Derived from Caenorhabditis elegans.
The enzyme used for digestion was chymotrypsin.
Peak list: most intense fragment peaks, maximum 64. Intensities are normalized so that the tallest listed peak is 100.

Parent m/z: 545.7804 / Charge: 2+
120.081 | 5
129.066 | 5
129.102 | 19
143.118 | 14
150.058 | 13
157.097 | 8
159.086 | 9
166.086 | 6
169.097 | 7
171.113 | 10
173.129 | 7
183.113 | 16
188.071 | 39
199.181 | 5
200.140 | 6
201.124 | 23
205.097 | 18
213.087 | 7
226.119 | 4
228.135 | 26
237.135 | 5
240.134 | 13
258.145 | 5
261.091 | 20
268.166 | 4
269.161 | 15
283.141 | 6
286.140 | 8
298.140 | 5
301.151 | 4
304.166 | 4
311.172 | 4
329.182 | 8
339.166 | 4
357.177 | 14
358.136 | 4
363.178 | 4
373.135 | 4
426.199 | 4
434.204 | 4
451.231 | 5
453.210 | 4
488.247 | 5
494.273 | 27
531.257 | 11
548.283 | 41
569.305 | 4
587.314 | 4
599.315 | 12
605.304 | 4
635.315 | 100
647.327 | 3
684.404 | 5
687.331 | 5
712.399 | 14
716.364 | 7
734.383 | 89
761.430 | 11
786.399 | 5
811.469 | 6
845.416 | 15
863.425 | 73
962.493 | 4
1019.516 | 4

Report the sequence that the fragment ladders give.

The uncharged mass of the precursor at m/z 545.7804 (2+) is 1089.546 Da.

The y series goes from the C-terminus, and its starting value is water plus a proton (19.018):
y1 166.086: +147.068 = F
y3 451.231: +285.145 = a gap that may be E + R, or V + W (this step gives no order)
y4 548.283: +97.052 = P
y5 635.315: +87.032 = S
y6 734.383: +99.068 = V
y7 863.425: +129.042 = E
y8 962.493: +99.068 = V
y9 1019.516: +57.023 = G
From the last y ion up to MH+: 71.04 = A

b series, N-terminal end first, starting from the mass of a proton (1.007):
b(n) 129.066: +128.059 = a gap that may be Q, or A + G (this step gives no order)
b(n) 228.135: +99.069 = V
b(n) 357.177: +129.042 = E

Together the steps give AGVEVSP<gap 285.145>F, with each open stretch written as its mass.

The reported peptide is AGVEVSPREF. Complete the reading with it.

RE accounts for the 285.145 gap (calc. 285.144).
Peptide mass: 1089.545 Da (calculated).

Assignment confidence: 99%
Peak annotations:
mz,ion
120.081,imm F
129.066,b2
129.102,int(GV-CO)
157.097,int(GV)
166.086,y1
200.140,a3
228.135,b3
286.140,int(GVE)
329.182,a4
339.166,b4-H2O
357.177,b4
434.204,y3-NH3
451.231,y3
531.257,y4-NH3
548.283,y4
635.315,y5
734.383,y6
845.416,y7-H2O
863.425,y7
962.493,y8
1019.516,y9